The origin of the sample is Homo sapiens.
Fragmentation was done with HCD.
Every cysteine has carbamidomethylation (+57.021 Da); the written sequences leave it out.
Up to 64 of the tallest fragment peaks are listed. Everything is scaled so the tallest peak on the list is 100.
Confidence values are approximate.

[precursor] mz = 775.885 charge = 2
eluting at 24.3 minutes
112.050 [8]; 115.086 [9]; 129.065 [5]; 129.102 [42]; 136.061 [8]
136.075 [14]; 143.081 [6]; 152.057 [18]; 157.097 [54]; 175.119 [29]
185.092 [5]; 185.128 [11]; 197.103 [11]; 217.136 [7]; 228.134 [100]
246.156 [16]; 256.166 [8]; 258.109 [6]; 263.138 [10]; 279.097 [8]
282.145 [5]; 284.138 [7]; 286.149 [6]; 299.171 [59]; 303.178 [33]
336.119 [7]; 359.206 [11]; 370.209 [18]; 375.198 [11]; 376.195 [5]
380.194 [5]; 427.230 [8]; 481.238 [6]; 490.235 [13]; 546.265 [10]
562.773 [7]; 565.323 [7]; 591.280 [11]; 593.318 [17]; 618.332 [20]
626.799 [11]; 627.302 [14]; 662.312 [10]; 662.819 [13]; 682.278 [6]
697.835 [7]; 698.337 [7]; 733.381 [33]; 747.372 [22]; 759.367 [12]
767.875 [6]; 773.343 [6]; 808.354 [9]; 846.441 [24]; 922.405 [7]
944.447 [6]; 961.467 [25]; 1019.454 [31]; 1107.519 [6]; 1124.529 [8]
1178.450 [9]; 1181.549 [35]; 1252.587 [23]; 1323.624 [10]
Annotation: 175.12 is y1, 376.20 is y3, 490.24 is y4, 618.33 is y5, 747.37 is y6, 846.44 is y7, 961.47 is y8, 481.24 is y8^2+, 1124.53 is y9, 562.77 is y9^2+, 1181.55 is y10, 591.28 is y10^2+, 1252.59 is y11, 626.80 is y11^2+, 1323.62 is y12, 662.31 is y12^2+, 697.84 is y13^2+, 157.10 is b1, 228.13 is b2, 299.17 is b3, 370.21 is b4, 427.23 is b5, 944.45 is y8-17, 129.10 is a1, 115.09 is internal AA-28, 129.07 is internal AG, 143.08 is internal AA, 279.10 is internal YD, 336.12 is internal GYD, 136.08 is imm(Y), 627.30 is y11^2+ iso1, 662.82 is y12^2+ iso1, 698.34 is y13^2+ iso1
Candidates:
1. (carb)-LAAAGYDVEKNNSR [very high]
PTMs: carbamylation on the N-terminus | Molecular formula: C64H103N21O24 | Bonds covered: 12 of 13 | Precursor neutral mass: 1549.755 Da